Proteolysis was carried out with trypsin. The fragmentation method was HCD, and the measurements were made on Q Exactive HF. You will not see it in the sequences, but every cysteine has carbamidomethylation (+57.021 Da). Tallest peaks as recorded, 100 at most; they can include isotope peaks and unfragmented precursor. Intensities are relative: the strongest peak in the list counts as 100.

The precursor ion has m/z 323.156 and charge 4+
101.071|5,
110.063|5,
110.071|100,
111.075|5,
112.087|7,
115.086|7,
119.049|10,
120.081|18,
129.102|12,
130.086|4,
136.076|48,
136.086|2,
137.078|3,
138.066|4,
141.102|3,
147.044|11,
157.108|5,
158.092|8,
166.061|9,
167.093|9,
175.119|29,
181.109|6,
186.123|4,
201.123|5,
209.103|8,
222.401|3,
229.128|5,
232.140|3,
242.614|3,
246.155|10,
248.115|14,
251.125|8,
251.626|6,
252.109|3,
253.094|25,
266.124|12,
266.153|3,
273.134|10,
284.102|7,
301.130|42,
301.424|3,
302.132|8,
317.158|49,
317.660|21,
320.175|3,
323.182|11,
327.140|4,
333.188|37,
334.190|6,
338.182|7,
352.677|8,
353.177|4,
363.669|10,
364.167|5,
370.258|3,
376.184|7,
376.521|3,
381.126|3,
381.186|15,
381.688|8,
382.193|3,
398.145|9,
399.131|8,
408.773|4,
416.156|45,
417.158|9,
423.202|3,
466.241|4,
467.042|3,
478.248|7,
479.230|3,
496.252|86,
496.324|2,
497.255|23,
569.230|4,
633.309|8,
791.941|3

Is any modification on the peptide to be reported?
No modifications to list.

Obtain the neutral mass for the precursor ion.
The neutral mass is 1288.595 Da, from (m/z − 1.00728) × 4.

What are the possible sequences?
YHDLGAHYSAR
Conf.: 99%

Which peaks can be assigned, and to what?
m/z 175.119: y_1
m/z 246.155: y_2
m/z 333.188: y_3
m/z 496.252: y_4
m/z 633.309: y_5
m/z 317.158: y_5++
m/z 352.677: y_6++
m/z 381.186: y_7++
m/z 376.184: y_10+++
m/z 301.130: b_2
m/z 416.156: b_3
m/z 157.108: y_1-H2O
m/z 158.092: y_1-NH3
m/z 229.128: y_2-NH3
m/z 398.145: b_3-H2O
m/z 273.134: a_2
m/z 181.109: internal-AH-CO
m/z 209.103: internal-AH
m/z 253.094: internal-HD
m/z 266.124: internal-GAH
m/z 423.202: internal-HDLG
m/z 110.071: immonium H
m/z 112.087: immonium R-NH3
m/z 136.076: immonium Y
m/z 111.075: immonium H 13C
m/z 137.078: immonium Y 13C
m/z 302.132: b_2 13C
m/z 317.660: y_5++ 13C
m/z 334.190: y_3 13C
m/z 353.177: y_6++ 13C
m/z 376.521: y_10+++ 13C
m/z 381.688: y_7++ 13C
m/z 382.193: y_7++ 13C2
m/z 417.158: b_3 13C
m/z 497.255: y_4 13C